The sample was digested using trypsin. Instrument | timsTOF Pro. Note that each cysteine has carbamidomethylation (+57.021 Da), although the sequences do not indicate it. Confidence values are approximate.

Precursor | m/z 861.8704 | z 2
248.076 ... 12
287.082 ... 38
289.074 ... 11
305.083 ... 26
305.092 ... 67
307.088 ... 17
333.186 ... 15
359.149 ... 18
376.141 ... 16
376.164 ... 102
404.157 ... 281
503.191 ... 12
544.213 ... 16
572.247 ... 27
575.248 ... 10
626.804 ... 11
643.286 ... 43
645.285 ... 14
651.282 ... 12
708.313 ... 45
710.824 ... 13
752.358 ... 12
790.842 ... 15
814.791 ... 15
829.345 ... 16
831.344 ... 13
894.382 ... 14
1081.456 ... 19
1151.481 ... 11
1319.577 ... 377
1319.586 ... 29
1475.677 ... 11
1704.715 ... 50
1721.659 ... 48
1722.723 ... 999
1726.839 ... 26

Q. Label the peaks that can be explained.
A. y3 (333.186), y6 (708.313), y7 (894.382), y10 (1151.481), y12 (1319.577), y14 (1475.677), b3 (305.092), b4 (404.157), b6 (572.247), b7 (643.286), b9 (829.345), y12-H2O 2+ (651.282), b3-H2O (287.082), a4 (376.164), p (1722.723)

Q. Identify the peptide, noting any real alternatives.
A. CSGVPAAGEWSQCGTR - 99%

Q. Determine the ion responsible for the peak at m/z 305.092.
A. For m/z 305.092, the assignment is b3: the first 3 residues (CSG), charge 1+.